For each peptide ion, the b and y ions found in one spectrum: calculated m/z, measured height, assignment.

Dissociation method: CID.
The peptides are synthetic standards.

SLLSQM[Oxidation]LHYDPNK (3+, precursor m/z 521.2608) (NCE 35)
mz:201.123 abundance:116 id:b2
mz:237.121 abundance:1 id:y4²⁺
mz:261.156 abundance:36 id:y2
mz:314.207 abundance:35 id:b3
mz:358.208 abundance:51 id:y3
mz:387.182 abundance:7 id:y6²⁺
mz:401.239 abundance:15 id:b4
mz:443.725 abundance:17 id:y7²⁺
mz:463.742 abundance:6 id:b8²⁺
mz:473.235 abundance:13 id:y4
mz:517.242 abundance:1 id:y8²⁺
mz:545.273 abundance:2 id:b9²⁺
mz:581.271 abundance:45 id:y9²⁺
mz:602.787 abundance:45 id:b10²⁺
mz:624.788 abundance:267 id:y10²⁺
mz:636.299 abundance:9 id:y5
mz:651.313 abundance:131 id:b11²⁺
mz:676.333 abundance:9 id:b6
mz:681.330 abundance:999 id:y11²⁺
mz:708.335 abundance:6 id:b12²⁺
mz:737.872 abundance:5 id:y12²⁺
mz:773.358 abundance:2 id:y6
mz:789.417 abundance:1 id:b7
mz:886.442 abundance:1 id:y7
mz:926.476 abundance:1 id:b8
mz:1033.477 abundance:1 id:y8
mz:1204.567 abundance:1 id:b10

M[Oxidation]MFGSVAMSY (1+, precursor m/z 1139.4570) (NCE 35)
mz:400.154 abundance:42 id:y3
mz:426.152 abundance:74 id:b3
mz:471.191 abundance:38 id:y4
mz:483.173 abundance:146 id:b4
mz:570.205 abundance:207 id:b5
mz:570.259 abundance:207 id:y5
mz:657.291 abundance:75 id:y6
mz:669.273 abundance:499 id:b6
mz:714.313 abundance:145 id:y7
mz:740.311 abundance:605 id:b7
mz:861.381 abundance:728 id:y8
mz:871.351 abundance:999 id:b8
mz:958.383 abundance:961 id:b9
mz:992.422 abundance:11 id:y9

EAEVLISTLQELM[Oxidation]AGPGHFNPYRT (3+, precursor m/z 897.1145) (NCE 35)
mz:276.167 abundance:25 id:y2
mz:330.130 abundance:96 id:b3
mz:399.201 abundance:32 id:y6²⁺
mz:429.198 abundance:140 id:b4
mz:439.230 abundance:44 id:y3
mz:467.730 abundance:104 id:y7²⁺
mz:496.241 abundance:102 id:y8²⁺
mz:536.283 abundance:136 id:y4
mz:542.282 abundance:368 id:b5
mz:544.767 abundance:273 id:y9²⁺
mz:573.278 abundance:337 id:y10²⁺
mz:608.797 abundance:177 id:y11²⁺
mz:650.326 abundance:112 id:y5
mz:655.366 abundance:365 id:b6
mz:682.314 abundance:220 id:y12²⁺
mz:738.856 abundance:216 id:y13²⁺
mz:742.398 abundance:183 id:b7
mz:797.394 abundance:171 id:y6
mz:803.378 abundance:472 id:y14²⁺
mz:843.446 abundance:488 id:b8
mz:867.407 abundance:999 id:y15²⁺
mz:923.949 abundance:782 id:y16²⁺
mz:934.453 abundance:33 id:y7
mz:946.975 abundance:131 id:b18²⁺
mz:956.530 abundance:137 id:b9
mz:991.474 abundance:60 id:y8
mz:1020.509 abundance:75 id:b19²⁺
mz:1077.530 abundance:118 id:b20²⁺
mz:1084.589 abundance:115 id:b10
mz:1088.527 abundance:60 id:y9
mz:1145.549 abundance:62 id:y10
mz:1213.631 abundance:75 id:b11
mz:1245.128 abundance:161 id:y22²⁺
mz:1285.639 abundance:34 id:b23²⁺
mz:1326.715 abundance:35 id:b12
mz:1363.621 abundance:14 id:y12
mz:1544.788 abundance:50 id:b14
mz:1601.809 abundance:52 id:b15
mz:1605.748 abundance:7 id:y14
mz:1755.883 abundance:3 id:b17

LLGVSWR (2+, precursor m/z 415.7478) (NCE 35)
mz:175.119 abundance:4 id:y1
mz:227.175 abundance:309 id:b2
mz:284.197 abundance:28 id:b3
mz:302.664 abundance:4 id:y5²⁺
mz:359.206 abundance:18 id:y6²⁺
mz:361.198 abundance:17 id:y2
mz:383.265 abundance:89 id:b4
mz:448.230 abundance:174 id:y3
mz:470.297 abundance:8 id:b5
mz:547.299 abundance:26 id:y4
mz:604.320 abundance:999 id:y5
mz:656.377 abundance:3 id:b6
mz:717.404 abundance:34 id:y6

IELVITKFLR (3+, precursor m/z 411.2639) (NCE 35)
mz:175.119 abundance:3 id:y1
mz:218.139 abundance:2 id:y3²⁺
mz:243.134 abundance:116 id:b2
mz:282.187 abundance:2 id:y4²⁺
mz:288.203 abundance:4 id:y2
mz:332.711 abundance:9 id:y5²⁺
mz:356.218 abundance:7 id:b3
mz:389.253 abundance:42 id:y6²⁺
mz:435.271 abundance:22 id:y3
mz:438.787 abundance:34 id:y7²⁺
mz:455.286 abundance:5 id:b4
mz:495.329 abundance:999 id:y8²⁺
mz:529.336 abundance:1 id:b9²⁺
mz:559.850 abundance:307 id:y9²⁺
mz:563.366 abundance:8 id:y4
mz:568.370 abundance:2 id:b5
mz:664.414 abundance:14 id:y5
mz:669.418 abundance:1 id:b6
mz:777.498 abundance:14 id:y6
mz:797.513 abundance:1 id:b7
mz:876.567 abundance:2 id:y7
mz:944.582 abundance:1 id:b8